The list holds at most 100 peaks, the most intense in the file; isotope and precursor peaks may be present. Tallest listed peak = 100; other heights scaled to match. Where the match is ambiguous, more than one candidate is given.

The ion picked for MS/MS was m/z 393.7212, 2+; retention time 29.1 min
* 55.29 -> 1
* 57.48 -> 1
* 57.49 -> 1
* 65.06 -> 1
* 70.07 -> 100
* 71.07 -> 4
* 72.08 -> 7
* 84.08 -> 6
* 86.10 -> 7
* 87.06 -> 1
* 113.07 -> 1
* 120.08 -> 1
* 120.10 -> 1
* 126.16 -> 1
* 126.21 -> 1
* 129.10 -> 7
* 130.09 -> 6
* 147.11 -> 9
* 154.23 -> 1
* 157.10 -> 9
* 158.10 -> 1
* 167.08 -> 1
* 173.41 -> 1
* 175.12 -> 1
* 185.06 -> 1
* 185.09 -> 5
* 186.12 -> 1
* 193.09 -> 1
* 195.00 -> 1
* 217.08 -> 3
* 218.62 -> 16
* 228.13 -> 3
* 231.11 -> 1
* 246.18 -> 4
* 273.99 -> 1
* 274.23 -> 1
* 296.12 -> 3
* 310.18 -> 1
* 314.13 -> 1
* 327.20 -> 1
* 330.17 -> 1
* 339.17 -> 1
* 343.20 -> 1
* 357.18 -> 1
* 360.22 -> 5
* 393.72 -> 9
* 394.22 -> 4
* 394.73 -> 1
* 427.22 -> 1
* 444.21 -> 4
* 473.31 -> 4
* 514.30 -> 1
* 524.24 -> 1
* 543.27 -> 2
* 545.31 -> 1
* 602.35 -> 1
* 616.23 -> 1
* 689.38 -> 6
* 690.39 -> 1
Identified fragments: immonium P = 70.07, immonium P isotope = 71.07, immonium V = 72.08, immonium K-NH3 = 84.08, immonium L/I = 86.10, immonium N = 87.06, y1-H2O = 129.10, y1-NH3 = 130.09, y1 = 147.11, a2 = 157.10, a2 isotope = 158.10, b2-H2O = 167.08, b2 = 185.09, int(SE) = 217.08, int(LN) = 228.13, y2 = 246.18, b3-H2O = 296.12, b3 = 314.13, int(LNV) = 327.20, int(SEL) = 330.17, int(ELN-H2O) = 339.17, y3-NH3 = 343.20, int(ELN) = 357.18, y3 = 360.22, parent^2+ = 393.72, parent^2+ isotope = 394.22, parent^2+ 2nd isotope = 394.73, b4 = 427.22, int(SELN) = 444.21, y4 = 473.31, b5-NH3 = 524.24, y5 = 602.35, y6 = 689.38, y6 isotope = 690.39
Peptide: PSELNVK
Certainty: high
PTMs: none
Explained intensity: 86%
Protein match: Heat shock protein 26 (Hsp26, P02517)
Taxon: Drosophila melanogaster
Neutral mass: 785.428 Da

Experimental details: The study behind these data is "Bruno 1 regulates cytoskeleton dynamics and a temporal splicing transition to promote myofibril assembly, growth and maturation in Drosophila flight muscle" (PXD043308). Sample from Drosophila melanogaster. The proteins were cleaved with trypsin. Fragmentation by HCD; spectra measured on Q Exactive HF.